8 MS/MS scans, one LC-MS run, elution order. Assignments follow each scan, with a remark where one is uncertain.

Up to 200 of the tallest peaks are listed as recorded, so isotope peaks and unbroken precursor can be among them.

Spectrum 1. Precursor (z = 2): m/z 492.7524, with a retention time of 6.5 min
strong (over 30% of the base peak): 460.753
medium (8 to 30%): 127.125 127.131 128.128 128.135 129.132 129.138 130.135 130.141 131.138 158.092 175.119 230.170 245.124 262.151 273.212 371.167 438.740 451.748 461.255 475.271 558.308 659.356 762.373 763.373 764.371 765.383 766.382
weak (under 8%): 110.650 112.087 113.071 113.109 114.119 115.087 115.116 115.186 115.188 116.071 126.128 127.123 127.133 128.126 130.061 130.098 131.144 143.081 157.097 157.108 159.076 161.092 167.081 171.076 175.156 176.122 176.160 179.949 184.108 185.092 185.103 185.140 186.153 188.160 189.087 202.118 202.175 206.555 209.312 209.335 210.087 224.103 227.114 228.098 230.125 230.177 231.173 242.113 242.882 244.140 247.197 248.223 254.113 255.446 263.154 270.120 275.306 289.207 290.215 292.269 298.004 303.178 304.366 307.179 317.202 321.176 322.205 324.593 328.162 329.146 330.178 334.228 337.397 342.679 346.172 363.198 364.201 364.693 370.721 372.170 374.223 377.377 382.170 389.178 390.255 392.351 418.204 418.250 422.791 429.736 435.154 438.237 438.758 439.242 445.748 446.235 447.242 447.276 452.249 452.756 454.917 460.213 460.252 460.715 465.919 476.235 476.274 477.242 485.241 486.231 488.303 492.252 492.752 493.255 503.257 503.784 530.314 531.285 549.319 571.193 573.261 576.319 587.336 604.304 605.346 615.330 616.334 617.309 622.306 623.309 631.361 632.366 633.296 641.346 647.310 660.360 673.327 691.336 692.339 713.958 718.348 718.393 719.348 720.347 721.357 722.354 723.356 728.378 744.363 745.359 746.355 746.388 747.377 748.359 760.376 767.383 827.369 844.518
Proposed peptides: {"[+229.1629]-STGM[+15.9949]TSR": "likely"}
Interpreted peaks: imm R-NH3 at 112.09 | tag reporter at 126.13 | tag reporter at 127.12 | tag reporter at 127.13 | tag reporter at 127.13 | tag reporter at 127.13 | tag reporter at 128.13 | tag reporter at 128.13 | tag reporter at 128.14 | tag reporter at 129.13 | tag reporter at 129.14 | tag reporter at 130.14 | tag reporter at 130.14 | tag reporter at 131.14 | tag reporter at 131.14 | y1-H2O at 157.11 | y1-NH3 at 158.09 | y1 at 175.12 | y1 M+1 at 176.12 | tag ion at 230.17 | tag ion M+1 at 231.17 | y2-H2O at 244.14 | y2-NH3 at 245.12 | y2 at 262.15 | y2 M+1 at 263.15 | a1 at 289.21 | b1 at 317.20 | y3-NH3 at 346.17 | y3 at 363.20 | y3 M+1 at 364.20 | a2 at 390.26 | b2 at 418.25 | y4-CH4SO at 446.24 | a3 at 447.28 | prec-CH4SO++ at 460.75 | prec-CH4SO++ M+1 at 461.26 | b3 at 475.27 | b3 M+1 at 476.27 | prec++ at 492.75 | prec++ M+1 at 493.26 | y5-CH4SO at 503.26 | b4-CH4SO at 558.31 | y6-CH4SO at 604.30 | b4 at 622.31 | b4 M+1 at 623.31 | b5-CH4SO at 659.36 | b5-CH4SO M+1 at 660.36 | b5 at 723.36 | b6-CH4SO at 746.39

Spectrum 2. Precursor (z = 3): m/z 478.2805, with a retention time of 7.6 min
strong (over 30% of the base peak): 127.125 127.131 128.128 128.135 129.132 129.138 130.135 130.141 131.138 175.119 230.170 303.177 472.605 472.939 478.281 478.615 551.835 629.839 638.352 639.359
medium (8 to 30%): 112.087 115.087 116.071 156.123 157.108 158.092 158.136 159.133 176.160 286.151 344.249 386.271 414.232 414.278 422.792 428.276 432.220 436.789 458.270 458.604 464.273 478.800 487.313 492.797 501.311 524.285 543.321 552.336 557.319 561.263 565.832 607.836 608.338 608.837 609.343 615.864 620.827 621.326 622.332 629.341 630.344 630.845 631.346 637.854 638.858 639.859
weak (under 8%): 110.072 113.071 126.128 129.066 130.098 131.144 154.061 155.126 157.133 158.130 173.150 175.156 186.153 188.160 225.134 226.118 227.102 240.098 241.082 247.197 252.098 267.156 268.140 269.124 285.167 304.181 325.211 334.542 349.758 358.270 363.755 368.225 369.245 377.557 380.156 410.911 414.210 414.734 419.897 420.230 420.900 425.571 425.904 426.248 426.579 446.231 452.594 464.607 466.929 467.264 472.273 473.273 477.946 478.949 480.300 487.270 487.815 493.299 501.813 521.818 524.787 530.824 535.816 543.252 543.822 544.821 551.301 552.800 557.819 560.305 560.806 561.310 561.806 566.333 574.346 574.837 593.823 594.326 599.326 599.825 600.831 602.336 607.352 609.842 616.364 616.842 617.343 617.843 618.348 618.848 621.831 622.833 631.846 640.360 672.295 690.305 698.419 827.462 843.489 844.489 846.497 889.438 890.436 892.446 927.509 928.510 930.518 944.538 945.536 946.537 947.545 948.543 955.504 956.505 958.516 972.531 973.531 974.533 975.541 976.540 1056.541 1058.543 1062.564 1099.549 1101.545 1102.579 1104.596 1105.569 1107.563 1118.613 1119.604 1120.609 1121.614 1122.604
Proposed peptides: {"[+229.1629]-RK[+229.1629]EEEQR": "probable"}
Mods: a TMT 6/10/11-plex tag on the N-terminus and a TMT 6/10/11-plex tag on K2
Residues the ladder does not order: none
Interpreted peaks: imm R-NH3 at 112.09 | tag reporter at 126.13 | tag reporter at 127.13 | tag reporter at 127.13 | tag reporter at 128.13 | tag reporter at 128.14 | tag reporter at 129.13 | tag reporter at 129.14 | tag reporter at 130.14 | tag reporter at 130.14 | tag reporter at 131.14 | tag reporter at 131.14 | y1-H2O at 157.11 | y1-NH3 at 158.09 | y1 at 175.12 | tag ion at 230.17 | y2-H2O at 285.17 | y2-NH3 at 286.15 | y2 at 303.18 | y2 M+1 at 304.18 | b2-NH3++ at 363.76 | b1 at 386.27 | y3-H2O at 414.21 | b3-NH3++ at 428.28 | y3 at 432.22 | b3++ at 436.79 | prec-H2O+++ at 472.27 | prec-NH3+++ at 472.61 | prec-NH3+++ M+1 at 472.94 | prec-NH3+++ M+2 at 473.27 | prec+++ at 478.28 | prec+++ M+1 at 478.62 | prec+++ M+2 at 478.95 | b4-NH3++ at 492.80 | b4-NH3++ M+1 at 493.30 | b4++ at 501.31 | b4++ M+1 at 501.81 | y6++ at 524.29 | y6++ M+1 at 524.79 | y4-H2O at 543.25 | b5-NH3++ at 557.32 | b5-NH3++ M+1 at 557.82 | y4 at 561.26 | b5++ at 565.83 | b5++ M+1 at 566.33 | y5-H2O at 672.30 | y5 at 690.31

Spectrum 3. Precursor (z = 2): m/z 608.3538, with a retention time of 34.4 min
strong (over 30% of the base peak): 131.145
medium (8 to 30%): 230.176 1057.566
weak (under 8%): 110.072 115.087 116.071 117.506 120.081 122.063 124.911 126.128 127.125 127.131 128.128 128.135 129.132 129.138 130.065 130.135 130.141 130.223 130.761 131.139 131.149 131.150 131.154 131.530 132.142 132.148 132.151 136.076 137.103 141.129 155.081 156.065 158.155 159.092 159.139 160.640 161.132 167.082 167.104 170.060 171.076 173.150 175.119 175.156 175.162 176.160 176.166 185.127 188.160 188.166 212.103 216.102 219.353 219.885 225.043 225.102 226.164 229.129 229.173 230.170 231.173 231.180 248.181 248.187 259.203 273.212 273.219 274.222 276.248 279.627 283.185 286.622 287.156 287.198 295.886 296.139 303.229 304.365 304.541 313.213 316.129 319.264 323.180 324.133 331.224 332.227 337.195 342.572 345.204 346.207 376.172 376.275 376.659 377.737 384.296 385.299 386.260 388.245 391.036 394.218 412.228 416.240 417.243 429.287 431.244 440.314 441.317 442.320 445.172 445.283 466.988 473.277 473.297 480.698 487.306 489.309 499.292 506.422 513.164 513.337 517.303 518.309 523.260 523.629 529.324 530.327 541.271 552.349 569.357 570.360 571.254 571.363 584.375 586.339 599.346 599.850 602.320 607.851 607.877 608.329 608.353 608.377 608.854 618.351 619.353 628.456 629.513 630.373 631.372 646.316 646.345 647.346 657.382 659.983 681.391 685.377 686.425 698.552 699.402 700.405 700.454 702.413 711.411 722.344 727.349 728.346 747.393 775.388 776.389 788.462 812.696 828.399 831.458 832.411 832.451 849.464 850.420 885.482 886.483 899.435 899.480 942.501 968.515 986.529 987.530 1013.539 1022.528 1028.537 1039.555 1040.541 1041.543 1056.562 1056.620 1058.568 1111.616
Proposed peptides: no confident match

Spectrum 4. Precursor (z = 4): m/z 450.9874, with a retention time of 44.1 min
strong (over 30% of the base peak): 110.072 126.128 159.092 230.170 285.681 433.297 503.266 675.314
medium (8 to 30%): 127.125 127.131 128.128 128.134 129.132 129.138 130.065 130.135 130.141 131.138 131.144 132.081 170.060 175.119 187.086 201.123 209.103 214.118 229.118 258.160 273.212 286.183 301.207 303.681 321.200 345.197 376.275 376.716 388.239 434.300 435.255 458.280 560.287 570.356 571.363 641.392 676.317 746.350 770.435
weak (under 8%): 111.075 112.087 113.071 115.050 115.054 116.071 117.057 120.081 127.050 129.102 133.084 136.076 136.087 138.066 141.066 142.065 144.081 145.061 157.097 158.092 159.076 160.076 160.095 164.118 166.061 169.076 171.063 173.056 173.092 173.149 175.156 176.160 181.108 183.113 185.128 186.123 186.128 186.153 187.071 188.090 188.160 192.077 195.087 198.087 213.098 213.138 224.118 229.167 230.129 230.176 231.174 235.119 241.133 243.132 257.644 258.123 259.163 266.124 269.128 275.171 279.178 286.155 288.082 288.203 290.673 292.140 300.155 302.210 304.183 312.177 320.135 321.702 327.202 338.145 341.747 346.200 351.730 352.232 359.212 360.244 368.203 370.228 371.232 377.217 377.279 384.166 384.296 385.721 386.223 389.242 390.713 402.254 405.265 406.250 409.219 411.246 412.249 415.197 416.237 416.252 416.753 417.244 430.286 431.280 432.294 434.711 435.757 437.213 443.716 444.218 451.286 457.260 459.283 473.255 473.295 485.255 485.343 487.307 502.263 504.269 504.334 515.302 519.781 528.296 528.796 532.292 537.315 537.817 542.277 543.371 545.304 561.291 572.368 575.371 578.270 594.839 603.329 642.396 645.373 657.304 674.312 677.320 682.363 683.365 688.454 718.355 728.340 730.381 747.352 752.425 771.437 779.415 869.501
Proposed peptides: no confident match
Some peaks fit a peptide that may have been co-isolated: [+229.1629]-DLLPHQELR, 3+, precursor 450.60. Ions: y1 at 175.12 | y2 at 288.20 | y3 at 417.24 | b2 at 458.28 | y4 at 545.30 | b3 at 571.36 | y5 at 682.36 | y6 at 779.42

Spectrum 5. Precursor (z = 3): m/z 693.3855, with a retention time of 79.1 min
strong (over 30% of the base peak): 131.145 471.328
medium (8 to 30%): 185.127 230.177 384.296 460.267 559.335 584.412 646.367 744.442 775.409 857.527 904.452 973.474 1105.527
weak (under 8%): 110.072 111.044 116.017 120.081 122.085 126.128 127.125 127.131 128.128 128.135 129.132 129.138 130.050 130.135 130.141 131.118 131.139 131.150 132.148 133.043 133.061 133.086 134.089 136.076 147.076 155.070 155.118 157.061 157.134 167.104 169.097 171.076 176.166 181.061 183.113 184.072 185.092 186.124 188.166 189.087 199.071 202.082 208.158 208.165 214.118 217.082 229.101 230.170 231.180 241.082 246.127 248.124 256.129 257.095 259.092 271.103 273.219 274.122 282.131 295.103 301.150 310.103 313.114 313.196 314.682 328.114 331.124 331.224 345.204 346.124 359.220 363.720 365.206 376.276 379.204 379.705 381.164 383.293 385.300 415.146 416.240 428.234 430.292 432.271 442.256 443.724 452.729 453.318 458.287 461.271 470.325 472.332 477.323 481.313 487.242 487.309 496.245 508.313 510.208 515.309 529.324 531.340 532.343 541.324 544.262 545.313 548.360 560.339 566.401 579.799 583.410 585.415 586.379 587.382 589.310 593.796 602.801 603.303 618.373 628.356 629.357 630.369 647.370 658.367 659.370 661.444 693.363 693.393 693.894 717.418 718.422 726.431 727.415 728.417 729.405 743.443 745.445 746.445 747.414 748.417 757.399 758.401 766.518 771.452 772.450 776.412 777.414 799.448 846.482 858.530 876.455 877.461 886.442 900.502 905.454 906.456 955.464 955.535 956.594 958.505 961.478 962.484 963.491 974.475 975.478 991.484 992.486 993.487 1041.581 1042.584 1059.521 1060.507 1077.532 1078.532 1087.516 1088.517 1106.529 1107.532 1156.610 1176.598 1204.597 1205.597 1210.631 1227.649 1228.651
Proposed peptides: none found

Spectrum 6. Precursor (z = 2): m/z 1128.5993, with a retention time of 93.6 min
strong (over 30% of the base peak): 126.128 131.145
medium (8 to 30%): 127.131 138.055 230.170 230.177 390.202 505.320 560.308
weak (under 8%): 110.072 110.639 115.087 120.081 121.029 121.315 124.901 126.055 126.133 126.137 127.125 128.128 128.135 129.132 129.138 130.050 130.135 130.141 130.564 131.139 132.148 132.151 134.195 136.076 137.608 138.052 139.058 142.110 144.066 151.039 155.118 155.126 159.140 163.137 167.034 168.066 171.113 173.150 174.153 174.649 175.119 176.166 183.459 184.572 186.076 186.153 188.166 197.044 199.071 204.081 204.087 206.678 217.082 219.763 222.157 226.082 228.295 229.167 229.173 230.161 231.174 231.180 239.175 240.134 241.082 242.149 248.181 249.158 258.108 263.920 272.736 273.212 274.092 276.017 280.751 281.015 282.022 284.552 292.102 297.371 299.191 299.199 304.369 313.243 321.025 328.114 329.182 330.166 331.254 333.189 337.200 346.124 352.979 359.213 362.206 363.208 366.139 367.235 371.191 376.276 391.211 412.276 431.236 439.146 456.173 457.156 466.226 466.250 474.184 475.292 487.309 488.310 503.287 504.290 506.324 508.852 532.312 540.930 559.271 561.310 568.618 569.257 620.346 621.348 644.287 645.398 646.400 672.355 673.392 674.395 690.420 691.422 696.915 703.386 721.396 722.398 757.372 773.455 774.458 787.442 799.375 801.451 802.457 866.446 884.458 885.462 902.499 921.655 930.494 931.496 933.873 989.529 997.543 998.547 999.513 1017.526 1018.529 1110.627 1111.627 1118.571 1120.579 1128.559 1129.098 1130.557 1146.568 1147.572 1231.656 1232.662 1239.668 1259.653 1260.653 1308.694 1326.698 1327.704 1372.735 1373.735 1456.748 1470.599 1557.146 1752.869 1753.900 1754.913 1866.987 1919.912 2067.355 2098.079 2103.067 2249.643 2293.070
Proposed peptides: no peptide assigned

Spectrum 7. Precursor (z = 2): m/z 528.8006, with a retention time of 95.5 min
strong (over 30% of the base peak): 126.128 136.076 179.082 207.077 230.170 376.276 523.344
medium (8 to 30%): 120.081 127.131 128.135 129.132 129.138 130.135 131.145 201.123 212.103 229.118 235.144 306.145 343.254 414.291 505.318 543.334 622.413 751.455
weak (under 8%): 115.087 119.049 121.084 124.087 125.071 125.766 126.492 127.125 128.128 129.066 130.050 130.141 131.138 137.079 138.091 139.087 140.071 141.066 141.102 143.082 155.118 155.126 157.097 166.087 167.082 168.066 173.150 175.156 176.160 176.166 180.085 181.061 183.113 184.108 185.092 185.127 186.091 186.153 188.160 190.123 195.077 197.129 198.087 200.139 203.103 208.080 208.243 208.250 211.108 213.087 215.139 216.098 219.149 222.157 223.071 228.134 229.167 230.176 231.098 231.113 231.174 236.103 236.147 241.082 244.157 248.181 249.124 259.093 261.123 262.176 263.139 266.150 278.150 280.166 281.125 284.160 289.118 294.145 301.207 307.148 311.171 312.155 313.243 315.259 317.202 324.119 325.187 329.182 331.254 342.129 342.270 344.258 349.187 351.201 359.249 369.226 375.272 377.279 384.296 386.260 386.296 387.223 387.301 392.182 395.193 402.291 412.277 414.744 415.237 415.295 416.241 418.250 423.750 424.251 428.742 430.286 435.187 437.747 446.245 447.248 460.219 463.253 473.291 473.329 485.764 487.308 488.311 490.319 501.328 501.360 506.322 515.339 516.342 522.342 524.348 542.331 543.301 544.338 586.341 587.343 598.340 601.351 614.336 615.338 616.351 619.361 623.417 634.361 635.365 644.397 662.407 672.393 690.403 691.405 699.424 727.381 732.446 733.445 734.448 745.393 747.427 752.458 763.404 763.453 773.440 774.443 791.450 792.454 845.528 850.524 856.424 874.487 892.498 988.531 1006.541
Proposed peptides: no confident match
Some peaks fit a peptide that may have been co-isolated: [+229.1629]-IAEFTTNLTEEEEK[+229.1629], 4+, precursor 528.78. Ions: y1 at 376.28 | b2 at 414.29 | y2 at 505.32 | b3 at 543.33 | y3 at 634.36 | b4 at 690.40 | y4 at 763.40 | b5 at 791.45 | b6 at 892.50 | b7 at 1006.54

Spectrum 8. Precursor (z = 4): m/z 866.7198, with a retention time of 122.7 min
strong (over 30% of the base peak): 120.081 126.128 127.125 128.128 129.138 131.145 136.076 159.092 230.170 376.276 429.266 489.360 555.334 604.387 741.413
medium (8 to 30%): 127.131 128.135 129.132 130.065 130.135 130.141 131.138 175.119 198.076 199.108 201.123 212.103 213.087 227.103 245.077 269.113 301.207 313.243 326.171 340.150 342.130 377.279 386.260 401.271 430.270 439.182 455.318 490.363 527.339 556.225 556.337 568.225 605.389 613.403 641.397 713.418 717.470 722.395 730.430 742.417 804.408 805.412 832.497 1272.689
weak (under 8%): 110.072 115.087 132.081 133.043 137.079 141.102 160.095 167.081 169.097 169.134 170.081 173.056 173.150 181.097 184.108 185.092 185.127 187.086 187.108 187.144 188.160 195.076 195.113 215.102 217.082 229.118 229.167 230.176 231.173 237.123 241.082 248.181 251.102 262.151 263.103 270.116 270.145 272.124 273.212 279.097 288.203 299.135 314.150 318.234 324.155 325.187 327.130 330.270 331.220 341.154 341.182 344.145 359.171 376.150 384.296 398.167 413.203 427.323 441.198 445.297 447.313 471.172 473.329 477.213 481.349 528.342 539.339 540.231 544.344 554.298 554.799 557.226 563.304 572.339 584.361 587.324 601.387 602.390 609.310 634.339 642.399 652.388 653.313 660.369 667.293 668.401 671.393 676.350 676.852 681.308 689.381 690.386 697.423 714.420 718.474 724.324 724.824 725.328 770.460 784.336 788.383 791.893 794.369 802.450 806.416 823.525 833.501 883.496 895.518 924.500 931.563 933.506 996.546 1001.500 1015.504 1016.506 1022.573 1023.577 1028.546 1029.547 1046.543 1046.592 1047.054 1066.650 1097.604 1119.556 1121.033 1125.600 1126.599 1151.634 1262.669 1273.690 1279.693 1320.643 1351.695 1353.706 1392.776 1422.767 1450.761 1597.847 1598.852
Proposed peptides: unassigned

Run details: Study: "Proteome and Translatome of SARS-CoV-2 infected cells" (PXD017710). Origin (species): Homo sapiens. Experimental condition: run type: fraction series; material: cells; fraction: 3. Proteins were proteolysed with trypsin. Recorded with HCD fragmentation (instrument: Q Exactive HF).